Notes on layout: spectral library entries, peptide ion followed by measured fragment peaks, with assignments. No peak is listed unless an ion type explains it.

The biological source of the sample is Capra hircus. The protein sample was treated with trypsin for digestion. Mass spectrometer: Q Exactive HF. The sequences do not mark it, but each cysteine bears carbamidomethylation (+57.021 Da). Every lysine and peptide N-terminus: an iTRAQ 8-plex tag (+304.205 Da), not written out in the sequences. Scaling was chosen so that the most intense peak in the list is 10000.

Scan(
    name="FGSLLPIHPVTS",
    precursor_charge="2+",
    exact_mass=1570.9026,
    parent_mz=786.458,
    moz=np.array([110.071, 169.134, 197.128, 201.123, 207.098, 235.119, 298.176, 305.209, 334.188, 348.202, 385.209, 403.219, 424.283, 452.277, 509.298, 522.267, 540.277, 568.337, 578.320, 596.330, 681.419, 691.404, 709.414, 794.505, 822.498, 919.550, 1004.640, 1032.635]),
    RelativeIntensity=np.array([10000, 4294, 2900, 616, 1083, 1012, 822, 414, 300, 855, 376, 969, 474, 1531, 693, 1033, 347, 461, 918, 2458, 1606, 1355, 4771, 779, 6748, 919, 564, 2075]),
    ann=["H immonium", "int. PV-CO", "int. PV", "int. SL", "y2", "int. HP", "int. PVT", "tag ion", "int. HPV", "int. PIH", "y4-H2O", "y4", "a1", "b1", "b2", "y5-H2O", "y5", "a3", "b3-H2O", "b3", "a4", "b4-H2O", "b4", "a5", "b5", "b6", "a7", "b7"]
)
Probability correct: 99%

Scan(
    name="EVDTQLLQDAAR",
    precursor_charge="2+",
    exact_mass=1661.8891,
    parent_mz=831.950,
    moz=np.array([101.071, 158.093, 175.119, 317.193, 406.256, 432.221, 434.251, 533.326, 648.353, 673.361, 786.443, 877.455, 914.510, 990.532, 1015.560, 1130.581, 1229.641]),
    RelativeIntensity=np.array([1206, 1609, 7446, 10000, 1091, 1168, 8297, 1547, 4581, 2150, 1529, 4203, 1258, 1839, 7985, 3718, 4715]),
    ann=["Q immonium", "y1-NH3", "y1", "y3", "a1", "y4", "b1", "b2", "b3", "y6", "y7", "b5", "y8", "b6", "y9", "y10", "y11"]
)
Probability correct: 99%

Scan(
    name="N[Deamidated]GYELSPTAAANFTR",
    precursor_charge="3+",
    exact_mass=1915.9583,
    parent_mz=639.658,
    moz=np.array([102.055, 136.076, 175.119, 420.235, 477.258, 537.278, 608.313, 612.326, 679.353, 750.391, 769.362, 851.436, 882.441, 930.481, 948.489, 951.474, 969.475, 1035.522]),
    RelativeIntensity=np.array([2391, 3474, 2102, 3418, 4219, 1228, 2422, 3252, 3335, 4634, 10000, 3726, 2152, 917, 4985, 975, 833, 1118]),
    ann=["E immonium", "Y immonium", "y1", "b1", "b2", "y4", "y5", "a3", "y6", "y7", "b4", "y8", "b5", "y9-H2O", "y9", "b6-H2O", "b6", "y10"]
)
Probability correct: 99%